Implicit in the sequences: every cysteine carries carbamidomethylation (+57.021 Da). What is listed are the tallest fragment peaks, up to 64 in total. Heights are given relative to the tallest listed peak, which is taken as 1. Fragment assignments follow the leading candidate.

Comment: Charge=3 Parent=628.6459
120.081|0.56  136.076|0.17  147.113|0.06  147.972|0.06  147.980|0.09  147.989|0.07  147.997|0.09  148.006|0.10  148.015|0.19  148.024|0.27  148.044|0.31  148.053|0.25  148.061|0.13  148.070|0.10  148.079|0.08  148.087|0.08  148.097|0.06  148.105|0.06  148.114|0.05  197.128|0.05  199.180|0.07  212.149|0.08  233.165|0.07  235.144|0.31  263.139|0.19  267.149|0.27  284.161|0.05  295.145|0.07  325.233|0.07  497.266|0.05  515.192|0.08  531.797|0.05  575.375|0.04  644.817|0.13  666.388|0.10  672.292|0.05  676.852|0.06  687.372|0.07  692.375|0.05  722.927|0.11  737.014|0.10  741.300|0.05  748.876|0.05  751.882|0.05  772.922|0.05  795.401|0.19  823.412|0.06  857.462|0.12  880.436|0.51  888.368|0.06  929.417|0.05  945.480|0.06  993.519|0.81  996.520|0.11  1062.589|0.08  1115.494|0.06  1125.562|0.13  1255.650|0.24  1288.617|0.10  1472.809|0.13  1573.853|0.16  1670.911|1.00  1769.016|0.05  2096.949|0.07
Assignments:
212.149 y2
325.233 y3
575.375 y5
996.520 y8
1125.562 y9
1288.617 y10
644.817 y10(2+)
751.882 y12(2+)
795.401 y13(2+)
295.145 b2
267.149 a2
120.081 immonium F
136.076 immonium Y
ID: FFSTLYENCFHILGK[Label:13C(6)15N(2)]
Estimated probability: 95%
Molecular formula: C83[13C]6H126N18[15N]2O23S; Theoretical neutral mass: 1882.9167 Da; Error: -0.5 ppm; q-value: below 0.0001; Protein match: Exportin-5 (XPO5, Q9HAV4); Residues: 839-853; Measured neutral mass: 1882.916 Da; Stretches of unproven order: T4-L5, N8-F10, H11-I12, G14-K15

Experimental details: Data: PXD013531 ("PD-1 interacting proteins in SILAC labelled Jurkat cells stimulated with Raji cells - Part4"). Origin (species): Homo sapiens. The study identifies proteins that interact with PD-1 in Jurkat T cells expressing Twin-Strep-tagged PD-1 after contact with SILAC heavy-labelled Raji B cells, expressing or lacking PD-L1, that present the superantigen SEE. Cells were analysed before stimulation and after 2 min of stimulation, in three independent replicates. Proteolysis: trypsin. Tandem mass spectra were obtained on Orbitrap Fusion Lumos. Processing: isotope clusters collapsed and converted to charge 1; other peaks left as measured.